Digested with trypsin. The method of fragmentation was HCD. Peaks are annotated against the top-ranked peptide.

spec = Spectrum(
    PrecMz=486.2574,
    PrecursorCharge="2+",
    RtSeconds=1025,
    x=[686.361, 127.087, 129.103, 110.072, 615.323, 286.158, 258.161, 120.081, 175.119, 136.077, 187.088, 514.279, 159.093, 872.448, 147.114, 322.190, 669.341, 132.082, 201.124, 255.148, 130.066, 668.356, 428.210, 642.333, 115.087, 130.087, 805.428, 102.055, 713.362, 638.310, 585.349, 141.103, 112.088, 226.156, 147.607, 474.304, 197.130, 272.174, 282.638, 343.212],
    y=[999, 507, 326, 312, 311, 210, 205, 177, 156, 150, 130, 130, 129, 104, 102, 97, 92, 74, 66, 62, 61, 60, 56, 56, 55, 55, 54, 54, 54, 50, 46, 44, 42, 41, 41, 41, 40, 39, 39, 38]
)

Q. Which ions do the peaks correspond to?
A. 175.119: y1, 272.174: y2, 343.212: y3, 514.279: y5, 615.323: y6, 686.361: y7, 872.448: y8, 286.158: b2, 255.148: y2-17, 668.356: y7-18, 669.341: y7-17, 428.210: y8-17^2+, 258.161: a2, 112.088: imm(R-17), 159.093: imm(W)

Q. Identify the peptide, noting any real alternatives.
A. VWATGNAPR, secure

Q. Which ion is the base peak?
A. That's y7 at m/z 686.361, in other words the last 7 residues (ATGNAPR), charge 1+.

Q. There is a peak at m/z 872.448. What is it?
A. m/z 872.448: y8, the last 8 residues (WATGNAPR), charge 1+.

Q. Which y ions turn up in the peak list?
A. y1, y2, y3, y5, y6, y7 and y8.

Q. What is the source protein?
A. External NADH-ubiquinone oxidoreductase 1, mitochondrial (NDE1, P40215), residues 378 to 386.